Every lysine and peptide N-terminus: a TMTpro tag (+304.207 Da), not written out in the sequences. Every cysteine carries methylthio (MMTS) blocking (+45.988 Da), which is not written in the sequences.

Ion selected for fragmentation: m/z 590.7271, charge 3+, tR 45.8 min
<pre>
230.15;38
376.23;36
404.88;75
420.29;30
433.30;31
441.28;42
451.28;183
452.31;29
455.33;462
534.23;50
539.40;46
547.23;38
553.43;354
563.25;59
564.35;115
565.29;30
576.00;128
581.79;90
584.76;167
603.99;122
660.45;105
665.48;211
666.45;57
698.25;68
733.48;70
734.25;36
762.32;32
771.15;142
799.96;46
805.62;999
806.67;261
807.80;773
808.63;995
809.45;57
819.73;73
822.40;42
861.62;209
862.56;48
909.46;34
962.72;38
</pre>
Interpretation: AKTPVTLK, probability 99%
Error: -0.1 ppm | Share of listed intensity explained: 53% | Cleavages seen: 6 of 7 | Order not shown by the fragments: P4-V5
Identified fragments:
808.63	b2
455.33	b3 2+
553.43	b5 2+
665.48	y3
861.62	y5
451.28	y1
584.76	precursor-H2O 3+
603.99	b6 2+
564.35	y2
660.45	b7 2+
404.88	b2 2+
698.25	y7 2+
809.45	b2 isotope
666.45	y3 isotope
862.56	y5 isotope
962.72	y6
376.23	b1
433.30	y1-H2O
565.29	y2 isotope
452.31	y1 isotope

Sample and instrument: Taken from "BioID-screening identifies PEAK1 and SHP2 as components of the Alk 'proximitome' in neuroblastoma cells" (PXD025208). Organism of origin: Homo sapiens. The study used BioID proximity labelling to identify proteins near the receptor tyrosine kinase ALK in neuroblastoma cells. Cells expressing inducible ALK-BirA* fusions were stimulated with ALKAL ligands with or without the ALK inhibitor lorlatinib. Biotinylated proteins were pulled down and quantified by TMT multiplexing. Conditions of this sample: strain: neuroblastoma cell line expressing inducible ALK-BirA*; material: cells; extract: streptavidin pull-down of biotinylated proteins. Digestion of the proteins employed trypsin. Data were collected with CID fragmentation on Orbitrap Fusion Lumos. Fragment m/z values are accurate only to about 0.5.